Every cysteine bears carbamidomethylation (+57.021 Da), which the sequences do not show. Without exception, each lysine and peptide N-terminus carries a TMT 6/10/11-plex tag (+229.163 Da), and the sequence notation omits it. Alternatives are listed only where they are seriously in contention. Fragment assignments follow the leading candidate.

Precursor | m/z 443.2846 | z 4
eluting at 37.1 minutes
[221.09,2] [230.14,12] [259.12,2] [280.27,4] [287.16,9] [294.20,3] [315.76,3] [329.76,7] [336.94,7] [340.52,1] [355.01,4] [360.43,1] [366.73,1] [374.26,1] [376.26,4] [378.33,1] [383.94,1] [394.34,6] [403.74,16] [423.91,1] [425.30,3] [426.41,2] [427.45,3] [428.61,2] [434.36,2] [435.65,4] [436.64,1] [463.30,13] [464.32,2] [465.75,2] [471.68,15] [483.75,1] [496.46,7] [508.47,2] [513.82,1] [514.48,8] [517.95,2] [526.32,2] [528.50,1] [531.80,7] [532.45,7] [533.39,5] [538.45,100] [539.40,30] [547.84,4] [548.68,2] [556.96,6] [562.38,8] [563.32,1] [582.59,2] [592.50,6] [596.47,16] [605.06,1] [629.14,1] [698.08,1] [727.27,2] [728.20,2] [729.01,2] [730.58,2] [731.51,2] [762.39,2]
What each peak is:
376.26,y1
403.74,b7^3+
463.30,y2
464.32,y2 iso1
508.47,y7^2+
556.96,y8^2+
562.38,y3
563.32,y3 iso1
592.50,y9^2+
762.39,y5
Putative peptide: KAPPRAEVSK (very high, 99%)
Formula: C71[13C]12H143N18[15N]3O20 | Explained intensity: 17% | Bond coverage: 7 of 9 | Protein match: Titin (Ttn, A2ASS6) | Residues: 10332-10341 | Species: Mus musculus | Order not fixed by the main ion series: P4-R5, A6-E7

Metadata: Organism(s): Mus musculus. Proteins were digested with trypsin. Instrument: Orbitrap Fusion Lumos (fragmentation by CID). Fragment m/z values are accurate only to about 0.5.